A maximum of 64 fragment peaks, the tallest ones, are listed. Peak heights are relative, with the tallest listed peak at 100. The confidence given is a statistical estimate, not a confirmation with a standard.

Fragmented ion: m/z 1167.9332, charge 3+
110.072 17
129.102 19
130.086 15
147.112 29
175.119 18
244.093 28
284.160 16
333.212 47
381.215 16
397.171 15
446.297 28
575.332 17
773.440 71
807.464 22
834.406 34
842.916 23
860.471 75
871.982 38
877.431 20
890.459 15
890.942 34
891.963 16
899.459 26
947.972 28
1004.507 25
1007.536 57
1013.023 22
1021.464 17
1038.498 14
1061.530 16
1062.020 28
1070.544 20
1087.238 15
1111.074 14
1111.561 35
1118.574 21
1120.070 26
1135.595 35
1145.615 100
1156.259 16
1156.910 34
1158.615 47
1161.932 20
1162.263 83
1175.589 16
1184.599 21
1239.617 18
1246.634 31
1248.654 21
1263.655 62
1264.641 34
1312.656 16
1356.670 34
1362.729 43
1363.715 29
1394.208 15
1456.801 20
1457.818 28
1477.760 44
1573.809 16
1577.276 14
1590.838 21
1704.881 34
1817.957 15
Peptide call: QDIGSTIHADKDKFQINLDVQQFSPTEISVK (near certain, 99%)
Formula: C154H245N41O52 | Theoretical neutral mass: 3500.7787 Da | Precursor mass error: -0.3 ppm | Residues whose order the peaks leave open: Q1-D2, I3-I7, H8-D10, K11-Q15, P25-T26, S29-V30
Peak labels: 110.072 (H immonium), 129.102 (y1-H2O), 130.086 (y1-NH3), 147.112 (y1), 244.093 (b2), 333.212 (y3), 397.171 (b4-NH3), 446.297 (y4), 575.332 (y5), 773.440 (y7), 834.406 (b8-H2O), 842.916 (b15 2+), 860.471 (y8), 890.459 (b16-H2O 2+), 890.942 (b16-NH3 2+), 899.459 (b16 2+), 947.972 (b17-NH3 2+), 1004.507 (b18-NH3 2+), 1007.536 (y9), 1013.023 (b18 2+), 1021.464 (b10-NH3), 1038.498 (b10), 1061.530 (b19-H2O 2+), 1062.020 (b19-NH3 2+), 1070.544 (b19 2+), 1111.074 (b20-H2O 2+), 1111.561 (b20-NH3 2+), 1118.574 (y10-NH3), 1120.070 (b20 2+), 1135.595 (y10), 1161.932 (precursor-H2O 3+), 1162.263 (precursor-NH3 3+), 1175.589 (b21-NH3 2+), 1239.617 (b22-NH3 2+), 1246.634 (y11-NH3), 1263.655 (y11), 1312.656 (b23-H2O 2+), 1356.670 (b24-NH3 2+), 1362.729 (y12), 1394.208 (y24 2+), 1477.760 (y13), 1573.809 (y14-NH3), 1590.838 (y14), 1704.881 (y15), 1817.957 (y16)

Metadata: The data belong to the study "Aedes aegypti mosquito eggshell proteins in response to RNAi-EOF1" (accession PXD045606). The biological material was derived from Aedes aegypti aegypti. Eggshells enriched by Dounce homogenization and filtration, extracted in 6 M guanidine HCl, ethanol precipitated, run 1 cm into SDS-PAGE gel, in-gel trypsin/LysC digestion, Q Exactive Plus nanoESI LC-MS/MS. Sample conditions: material: eggshell from mature ovarian follicles; extract: 6 M guanidine hydrochloride extraction, gel band; time: 4 days after blood meal. The digestion used trypsin. Data acquired on Q Exactive Plus.